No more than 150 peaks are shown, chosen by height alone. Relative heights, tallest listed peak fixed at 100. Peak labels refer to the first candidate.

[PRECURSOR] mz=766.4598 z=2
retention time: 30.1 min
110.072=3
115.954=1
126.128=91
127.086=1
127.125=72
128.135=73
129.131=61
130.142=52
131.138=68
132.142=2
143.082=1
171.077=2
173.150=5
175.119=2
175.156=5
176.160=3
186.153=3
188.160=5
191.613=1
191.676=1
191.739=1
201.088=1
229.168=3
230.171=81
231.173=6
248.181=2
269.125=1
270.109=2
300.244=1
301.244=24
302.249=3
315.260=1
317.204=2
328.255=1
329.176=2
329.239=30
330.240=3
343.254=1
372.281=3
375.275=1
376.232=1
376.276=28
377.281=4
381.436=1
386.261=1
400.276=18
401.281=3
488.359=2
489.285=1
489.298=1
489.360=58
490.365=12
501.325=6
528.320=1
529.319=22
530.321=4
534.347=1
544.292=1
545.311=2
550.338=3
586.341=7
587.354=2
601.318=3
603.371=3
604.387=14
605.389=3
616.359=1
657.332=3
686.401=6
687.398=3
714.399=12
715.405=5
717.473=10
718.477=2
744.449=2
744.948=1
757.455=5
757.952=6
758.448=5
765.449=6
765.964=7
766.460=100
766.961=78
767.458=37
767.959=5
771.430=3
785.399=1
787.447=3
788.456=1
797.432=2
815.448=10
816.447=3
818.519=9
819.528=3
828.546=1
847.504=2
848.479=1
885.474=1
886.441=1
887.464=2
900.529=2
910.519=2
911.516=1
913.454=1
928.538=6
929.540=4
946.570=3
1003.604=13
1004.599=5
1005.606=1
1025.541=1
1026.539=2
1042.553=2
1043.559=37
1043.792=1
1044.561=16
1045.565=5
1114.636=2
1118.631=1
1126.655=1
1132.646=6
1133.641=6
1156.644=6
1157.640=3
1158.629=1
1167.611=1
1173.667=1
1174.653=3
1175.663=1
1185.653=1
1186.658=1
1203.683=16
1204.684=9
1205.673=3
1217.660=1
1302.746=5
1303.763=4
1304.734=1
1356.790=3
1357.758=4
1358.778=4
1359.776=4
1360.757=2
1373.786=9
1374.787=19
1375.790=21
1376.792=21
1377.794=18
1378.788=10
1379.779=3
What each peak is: 376.276 is y(1); 489.360 is y(2); 604.387 is y(3); 717.473 is y(4); 818.519 is y(5); 946.570 is y(6); 1003.604 is y(7); 1132.646 is y(8); 1203.683 is y(9); 329.239 is b(1); 400.276 is b(2); 529.319 is b(3); 586.341 is b(4); 714.399 is b(5); 815.448 is b(6); 928.538 is b(7); 1043.559 is b(8); 1156.644 is b(9); 1114.636 is y(8)-H2O; 1186.658 is y(9)-NH3; 797.432 is b(6)-H2O; 910.519 is b(7)-H2O; 1025.541 is b(8)-H2O; 1026.539 is b(8)-NH3; 301.244 is a(1); 372.281 is a(2); 501.325 is a(3); 686.401 is a(5); 757.455 is parent-H2O++; 757.952 is parent-NH3++; 766.460 is parent++; 201.088 is internal-AE; 230.171 is cleaved tag; 126.128 is reporter; 127.125 is reporter; 128.135 is reporter; 129.131 is reporter; 130.142 is reporter; 131.138 is reporter; 132.142 is reporter 13C; 231.173 is cleaved tag 13C; 302.249 is a(1) 13C; 330.240 is b(1) 13C; 377.281 is y(1) 13C; 401.281 is b(2) 13C; 490.365 is y(2) 13C; 530.321 is b(3) 13C; 605.389 is y(3) 13C; 687.398 is a(5) 13C; 715.405 is b(5) 13C; 718.477 is y(4) 13C; 758.448 is parent-NH3++ 13C; 766.961 is parent++ 13C; 767.458 is parent++ 13C2; 767.959 is parent++ 13C3; 816.447 is b(6) 13C; 819.528 is y(5) 13C; 911.516 is b(7)-H2O 13C; 929.540 is b(7) 13C; 1004.599 is y(7) 13C; 1005.606 is y(7) 13C2; 1044.561 is b(8) 13C; 1045.565 is b(8) 13C2; 1133.641 is y(8) 13C; 1157.640 is b(9) 13C; 1204.684 is y(9) 13C
Suggested sequence: (+229.16)-VAEGQTLDLK(+229.16) (confident)
Elemental formula: C62[13C]8H120N14[15N]2O21
Precursor mass error: +1.8 ppm
Intensity explained: 82%
Bond coverage: 9 of 9
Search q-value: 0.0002
Observed mass: 1530.905 Da

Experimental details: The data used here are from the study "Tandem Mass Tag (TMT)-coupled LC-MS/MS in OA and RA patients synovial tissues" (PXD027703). Species: Homo sapiens. Sample details: run type: fraction series; material: synovial tissue; mixed groups: rheumatoid arthritis pools and osteoarthritis pools; extract: high pH reversed-phase peptide fraction. The peptides come from proteins digested with trypsin. Which instrument and fragmentation? Q Exactive and HCD.